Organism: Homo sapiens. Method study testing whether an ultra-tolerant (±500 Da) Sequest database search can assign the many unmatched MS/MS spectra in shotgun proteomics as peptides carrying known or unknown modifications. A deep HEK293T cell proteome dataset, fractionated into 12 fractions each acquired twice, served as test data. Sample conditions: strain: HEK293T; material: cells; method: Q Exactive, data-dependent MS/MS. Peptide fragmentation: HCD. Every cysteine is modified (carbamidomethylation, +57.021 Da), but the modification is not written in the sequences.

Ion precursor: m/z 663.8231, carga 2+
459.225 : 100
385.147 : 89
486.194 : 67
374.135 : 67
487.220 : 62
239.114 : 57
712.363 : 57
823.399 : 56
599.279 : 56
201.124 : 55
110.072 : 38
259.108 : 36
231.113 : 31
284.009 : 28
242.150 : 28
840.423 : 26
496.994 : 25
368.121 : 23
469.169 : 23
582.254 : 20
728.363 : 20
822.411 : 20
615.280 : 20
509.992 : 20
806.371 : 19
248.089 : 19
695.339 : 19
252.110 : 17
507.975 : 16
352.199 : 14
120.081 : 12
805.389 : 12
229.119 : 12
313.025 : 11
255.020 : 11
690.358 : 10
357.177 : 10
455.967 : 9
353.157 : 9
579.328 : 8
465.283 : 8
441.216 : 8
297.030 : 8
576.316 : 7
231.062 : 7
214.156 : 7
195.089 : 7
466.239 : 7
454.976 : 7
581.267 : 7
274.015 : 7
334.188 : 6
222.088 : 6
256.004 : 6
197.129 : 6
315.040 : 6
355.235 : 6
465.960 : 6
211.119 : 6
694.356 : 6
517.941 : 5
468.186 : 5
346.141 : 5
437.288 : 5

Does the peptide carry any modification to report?
Yes, namely cyclisation to pyroglutamate on the N-terminus.

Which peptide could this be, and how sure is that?
1. [-17.0265]-QFDIQLLTHND (99%)

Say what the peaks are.
110.072 imm H; 120.081 imm F; 201.124 int(DI-CO); 211.119 int(TH-CO); 214.156 int(IQ-CO); 229.119 int(DI); 231.062 y2-NH3; 231.113 a2; 239.114 int(TH); 242.150 int(IQ); 248.089 y2; 252.110 int(HN); 259.108 b2; 334.188 int(LTH-H2O); 346.141 a3; 352.199 int(LTH); 353.157 int(THN); 355.235 int(IQL); 357.177 int(DIQ); 368.121 y3-NH3; 374.135 b3; 385.147 y3; 459.225 a4; 465.283 int(LLTH); 466.239 int(LTHN); 468.186 y4-H2O; 469.169 y4-NH3; 486.194 y4; 487.220 b4; 581.267 y5-H2O; 582.254 y5-NH3; 599.279 y5; 615.280 b5; 694.356 y6-H2O; 695.339 y6-NH3; 712.363 y6; 728.363 b6; 822.411 y7-H2O; 823.399 y7-NH3; 840.423 y7

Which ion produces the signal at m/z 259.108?
The signal at m/z 259.108 is annotated b2: the first 2 residues (QF), charge 1+.

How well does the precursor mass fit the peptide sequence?
Error in ppm: +4.9 (calculated m/z 663.8199).

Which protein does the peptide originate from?
Glutamate--cysteine ligase regulatory subunit (GCLM, P48507), residues 206 to 216.